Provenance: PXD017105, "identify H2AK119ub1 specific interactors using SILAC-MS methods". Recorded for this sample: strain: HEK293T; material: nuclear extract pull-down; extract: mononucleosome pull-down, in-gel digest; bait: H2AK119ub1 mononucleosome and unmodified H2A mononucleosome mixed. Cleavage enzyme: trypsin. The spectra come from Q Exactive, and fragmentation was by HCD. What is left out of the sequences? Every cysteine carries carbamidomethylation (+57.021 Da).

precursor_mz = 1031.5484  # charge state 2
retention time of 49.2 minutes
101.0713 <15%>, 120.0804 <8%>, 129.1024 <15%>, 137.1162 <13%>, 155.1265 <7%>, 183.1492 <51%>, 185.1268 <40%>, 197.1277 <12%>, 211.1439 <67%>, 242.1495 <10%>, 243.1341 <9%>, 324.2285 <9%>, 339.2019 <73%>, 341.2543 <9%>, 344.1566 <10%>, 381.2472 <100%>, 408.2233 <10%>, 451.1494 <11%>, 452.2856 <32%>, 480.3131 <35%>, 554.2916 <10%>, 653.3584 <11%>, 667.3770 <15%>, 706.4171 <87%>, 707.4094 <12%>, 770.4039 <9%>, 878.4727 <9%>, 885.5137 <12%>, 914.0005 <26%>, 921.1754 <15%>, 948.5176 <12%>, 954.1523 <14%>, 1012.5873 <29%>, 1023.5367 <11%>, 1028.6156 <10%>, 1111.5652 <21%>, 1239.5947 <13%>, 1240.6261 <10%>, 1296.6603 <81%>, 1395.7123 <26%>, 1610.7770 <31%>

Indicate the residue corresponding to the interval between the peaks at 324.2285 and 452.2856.
Between the peaks lies a gap of 128.0571, matching glutamine (Q), for which the residue mass is 128.0586.

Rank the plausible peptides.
{"LPLQSQVGQYNQPEVPVR[Label:13C(6)15N(4)]": 0.99}

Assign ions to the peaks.
m/z 381.2472: y(3)+
m/z 706.4171: y(6)+
m/z 1296.6603: y(11)+
m/z 339.2019: int. PLQ
m/z 211.1439: b(2)+
m/z 183.1492: a(2)+
m/z 185.1268: y(1)+
m/z 480.3131: y(4)+
m/z 452.2856: b(4)+
m/z 1395.7123: y(12)+
m/z 1111.5652: y(9)+
m/z 667.3770: b(6)+
m/z 101.0713: imm. Q
m/z 948.5176: y(8)+
m/z 197.1277: int. VP
m/z 653.3584: int. PLQSQV
m/z 344.1566: int. QSQ
m/z 242.1495: int. LQ
m/z 554.2916: int. PLQSQ
m/z 324.2285: b(3)+

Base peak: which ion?
mz=381.2472; ion=y(3)+; description=the last 3 residues (PVR), charge 1+

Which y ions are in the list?
y1, y3, y4, y6, y8, y9, y11 and y12.

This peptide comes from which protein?
Transcription factor 20 (TCF20, Q9UGU0), residues 338 to 355.

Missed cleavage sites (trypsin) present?
Zero.